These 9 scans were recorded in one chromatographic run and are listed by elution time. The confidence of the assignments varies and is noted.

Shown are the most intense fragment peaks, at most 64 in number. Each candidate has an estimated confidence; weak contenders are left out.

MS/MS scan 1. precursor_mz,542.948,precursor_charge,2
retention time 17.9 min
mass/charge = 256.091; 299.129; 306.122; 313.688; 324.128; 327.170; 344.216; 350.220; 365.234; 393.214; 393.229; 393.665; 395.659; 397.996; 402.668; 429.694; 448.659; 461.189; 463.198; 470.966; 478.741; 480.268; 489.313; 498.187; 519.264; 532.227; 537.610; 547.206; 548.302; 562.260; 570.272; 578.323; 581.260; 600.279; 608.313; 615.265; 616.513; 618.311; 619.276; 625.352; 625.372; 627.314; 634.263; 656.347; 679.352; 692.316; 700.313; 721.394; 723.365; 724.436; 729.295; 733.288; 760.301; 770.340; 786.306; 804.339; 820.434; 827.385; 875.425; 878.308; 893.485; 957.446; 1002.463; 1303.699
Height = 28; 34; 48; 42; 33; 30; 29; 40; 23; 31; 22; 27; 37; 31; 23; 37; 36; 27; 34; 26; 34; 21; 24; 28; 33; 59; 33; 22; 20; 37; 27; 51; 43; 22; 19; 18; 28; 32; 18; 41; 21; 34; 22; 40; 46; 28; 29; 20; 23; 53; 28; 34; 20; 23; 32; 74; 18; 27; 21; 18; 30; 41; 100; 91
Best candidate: no reliable match

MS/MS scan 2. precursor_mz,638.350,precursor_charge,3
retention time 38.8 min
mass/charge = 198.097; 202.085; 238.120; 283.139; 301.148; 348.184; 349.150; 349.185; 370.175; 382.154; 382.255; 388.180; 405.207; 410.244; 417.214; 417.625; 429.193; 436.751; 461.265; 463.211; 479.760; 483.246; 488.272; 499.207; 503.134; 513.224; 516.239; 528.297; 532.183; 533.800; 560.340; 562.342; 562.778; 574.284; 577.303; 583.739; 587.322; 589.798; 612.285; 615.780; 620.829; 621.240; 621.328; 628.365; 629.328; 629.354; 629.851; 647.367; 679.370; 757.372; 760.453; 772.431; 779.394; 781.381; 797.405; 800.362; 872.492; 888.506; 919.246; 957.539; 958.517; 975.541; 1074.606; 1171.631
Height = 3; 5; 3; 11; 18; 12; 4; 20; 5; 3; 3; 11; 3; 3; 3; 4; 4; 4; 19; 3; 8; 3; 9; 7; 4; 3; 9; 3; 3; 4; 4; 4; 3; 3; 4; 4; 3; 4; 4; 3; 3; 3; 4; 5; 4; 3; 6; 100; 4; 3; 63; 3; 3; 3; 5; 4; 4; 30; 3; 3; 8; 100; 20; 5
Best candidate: unidentified

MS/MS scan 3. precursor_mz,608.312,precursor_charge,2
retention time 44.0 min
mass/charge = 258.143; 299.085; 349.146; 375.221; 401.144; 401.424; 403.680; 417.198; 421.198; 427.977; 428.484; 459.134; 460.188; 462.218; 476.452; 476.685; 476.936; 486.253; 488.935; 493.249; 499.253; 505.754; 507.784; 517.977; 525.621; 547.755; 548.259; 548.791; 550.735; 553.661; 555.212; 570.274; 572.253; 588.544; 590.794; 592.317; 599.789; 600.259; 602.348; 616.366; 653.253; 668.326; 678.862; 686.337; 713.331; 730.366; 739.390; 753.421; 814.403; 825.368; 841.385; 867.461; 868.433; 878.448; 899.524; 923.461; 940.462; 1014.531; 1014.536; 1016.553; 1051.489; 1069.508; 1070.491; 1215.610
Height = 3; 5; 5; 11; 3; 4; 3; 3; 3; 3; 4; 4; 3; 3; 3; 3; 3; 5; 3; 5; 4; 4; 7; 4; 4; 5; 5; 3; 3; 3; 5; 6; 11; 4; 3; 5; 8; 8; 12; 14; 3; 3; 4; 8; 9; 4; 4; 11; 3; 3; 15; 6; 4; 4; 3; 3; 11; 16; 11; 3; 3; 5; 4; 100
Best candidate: no confident match

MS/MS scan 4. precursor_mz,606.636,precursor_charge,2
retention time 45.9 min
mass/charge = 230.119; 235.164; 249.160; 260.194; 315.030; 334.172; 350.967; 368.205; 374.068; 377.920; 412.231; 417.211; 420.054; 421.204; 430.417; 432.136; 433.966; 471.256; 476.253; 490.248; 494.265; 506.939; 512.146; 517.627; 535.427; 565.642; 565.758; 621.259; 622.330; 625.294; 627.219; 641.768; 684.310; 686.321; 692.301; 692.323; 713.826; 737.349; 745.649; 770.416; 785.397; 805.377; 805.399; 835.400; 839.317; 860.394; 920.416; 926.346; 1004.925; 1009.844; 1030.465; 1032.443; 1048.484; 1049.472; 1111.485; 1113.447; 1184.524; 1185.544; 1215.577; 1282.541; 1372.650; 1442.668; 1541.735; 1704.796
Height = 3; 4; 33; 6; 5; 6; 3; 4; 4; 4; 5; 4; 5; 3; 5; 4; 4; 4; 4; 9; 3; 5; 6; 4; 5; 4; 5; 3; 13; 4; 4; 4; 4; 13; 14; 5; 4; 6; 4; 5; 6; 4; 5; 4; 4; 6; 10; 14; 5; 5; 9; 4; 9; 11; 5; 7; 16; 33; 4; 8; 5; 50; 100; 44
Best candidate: unknown

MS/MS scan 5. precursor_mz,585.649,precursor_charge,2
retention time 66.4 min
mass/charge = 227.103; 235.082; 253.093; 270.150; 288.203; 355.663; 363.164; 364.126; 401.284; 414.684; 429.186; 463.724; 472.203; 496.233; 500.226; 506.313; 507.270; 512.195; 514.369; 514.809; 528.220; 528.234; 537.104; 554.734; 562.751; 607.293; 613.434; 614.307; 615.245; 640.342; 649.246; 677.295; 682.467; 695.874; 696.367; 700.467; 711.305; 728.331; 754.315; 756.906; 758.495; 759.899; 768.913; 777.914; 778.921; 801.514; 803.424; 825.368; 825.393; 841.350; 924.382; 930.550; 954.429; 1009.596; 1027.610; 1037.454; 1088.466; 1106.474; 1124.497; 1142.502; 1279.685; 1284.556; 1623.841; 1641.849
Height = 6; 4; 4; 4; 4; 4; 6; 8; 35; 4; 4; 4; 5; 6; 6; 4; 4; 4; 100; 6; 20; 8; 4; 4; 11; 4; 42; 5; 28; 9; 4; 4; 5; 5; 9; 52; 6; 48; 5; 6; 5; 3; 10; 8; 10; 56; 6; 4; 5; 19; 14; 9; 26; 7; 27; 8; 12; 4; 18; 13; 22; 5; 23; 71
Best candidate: no confident match

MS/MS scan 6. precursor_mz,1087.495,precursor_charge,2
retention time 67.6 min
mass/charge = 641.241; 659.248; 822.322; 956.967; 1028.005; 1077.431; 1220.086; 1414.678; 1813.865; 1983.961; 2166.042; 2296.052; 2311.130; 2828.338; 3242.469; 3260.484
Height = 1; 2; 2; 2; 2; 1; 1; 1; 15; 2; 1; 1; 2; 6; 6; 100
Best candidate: unknown

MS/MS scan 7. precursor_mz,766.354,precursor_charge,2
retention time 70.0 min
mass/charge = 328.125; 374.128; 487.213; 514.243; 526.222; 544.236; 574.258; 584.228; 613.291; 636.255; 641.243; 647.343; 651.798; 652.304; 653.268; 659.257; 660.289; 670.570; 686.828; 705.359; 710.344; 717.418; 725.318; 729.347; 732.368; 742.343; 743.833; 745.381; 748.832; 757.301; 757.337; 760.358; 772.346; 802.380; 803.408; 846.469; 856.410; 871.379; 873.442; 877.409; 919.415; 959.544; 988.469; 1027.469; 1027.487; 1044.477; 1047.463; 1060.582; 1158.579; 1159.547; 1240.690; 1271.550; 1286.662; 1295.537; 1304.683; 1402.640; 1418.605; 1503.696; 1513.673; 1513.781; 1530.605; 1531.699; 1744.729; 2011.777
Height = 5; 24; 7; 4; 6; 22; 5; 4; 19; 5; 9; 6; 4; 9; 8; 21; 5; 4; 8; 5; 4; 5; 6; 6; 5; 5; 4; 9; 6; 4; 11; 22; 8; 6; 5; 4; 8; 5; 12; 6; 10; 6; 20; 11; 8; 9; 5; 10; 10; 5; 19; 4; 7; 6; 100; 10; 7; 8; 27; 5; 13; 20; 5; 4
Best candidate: not identified

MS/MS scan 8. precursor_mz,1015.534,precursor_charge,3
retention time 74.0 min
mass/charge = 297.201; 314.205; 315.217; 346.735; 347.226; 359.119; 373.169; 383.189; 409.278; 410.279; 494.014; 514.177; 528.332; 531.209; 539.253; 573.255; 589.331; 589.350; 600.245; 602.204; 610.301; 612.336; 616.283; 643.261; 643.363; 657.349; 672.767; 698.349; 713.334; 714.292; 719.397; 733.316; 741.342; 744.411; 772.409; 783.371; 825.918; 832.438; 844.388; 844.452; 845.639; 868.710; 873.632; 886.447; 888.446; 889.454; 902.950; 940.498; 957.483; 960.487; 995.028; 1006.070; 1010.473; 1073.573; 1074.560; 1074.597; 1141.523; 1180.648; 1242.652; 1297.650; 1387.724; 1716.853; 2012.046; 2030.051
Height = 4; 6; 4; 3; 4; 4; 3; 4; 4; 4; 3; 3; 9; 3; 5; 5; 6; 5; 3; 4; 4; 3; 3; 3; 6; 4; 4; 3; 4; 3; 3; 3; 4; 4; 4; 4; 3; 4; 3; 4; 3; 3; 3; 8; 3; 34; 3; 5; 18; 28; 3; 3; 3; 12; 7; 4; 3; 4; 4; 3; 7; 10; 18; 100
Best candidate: no reliable match

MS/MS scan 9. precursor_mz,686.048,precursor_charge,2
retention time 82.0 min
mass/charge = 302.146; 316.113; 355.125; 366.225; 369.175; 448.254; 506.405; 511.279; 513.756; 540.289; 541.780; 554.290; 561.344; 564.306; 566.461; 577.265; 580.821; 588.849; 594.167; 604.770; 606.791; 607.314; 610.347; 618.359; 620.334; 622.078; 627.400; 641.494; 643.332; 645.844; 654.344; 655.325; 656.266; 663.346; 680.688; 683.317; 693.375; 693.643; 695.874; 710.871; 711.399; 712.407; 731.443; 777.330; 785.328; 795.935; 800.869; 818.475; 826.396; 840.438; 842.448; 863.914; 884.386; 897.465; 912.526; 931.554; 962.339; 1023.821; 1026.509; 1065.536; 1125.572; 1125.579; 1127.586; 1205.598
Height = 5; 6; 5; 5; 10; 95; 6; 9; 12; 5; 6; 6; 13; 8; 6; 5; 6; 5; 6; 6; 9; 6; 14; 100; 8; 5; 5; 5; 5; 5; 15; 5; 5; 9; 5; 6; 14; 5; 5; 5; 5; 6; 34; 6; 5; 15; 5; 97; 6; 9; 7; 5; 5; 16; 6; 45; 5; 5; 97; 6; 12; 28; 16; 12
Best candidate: no reliable match
Part of the spectrum fits: KLPGDVTEGEVISLGLPFGK (3+, m/z 686.05): y4 448.254, y6 618.359, b7 711.399, y7 731.443, y8 818.475, b9 897.465, b10 1026.509, b11 1125.579

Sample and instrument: Sampled organism(s): Bos taurus. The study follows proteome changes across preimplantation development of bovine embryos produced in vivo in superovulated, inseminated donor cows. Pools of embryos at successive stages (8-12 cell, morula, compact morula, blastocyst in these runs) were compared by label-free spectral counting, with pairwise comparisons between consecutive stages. Proteins were proteolysed with trypsin. Data were collected on timsTOF Pro.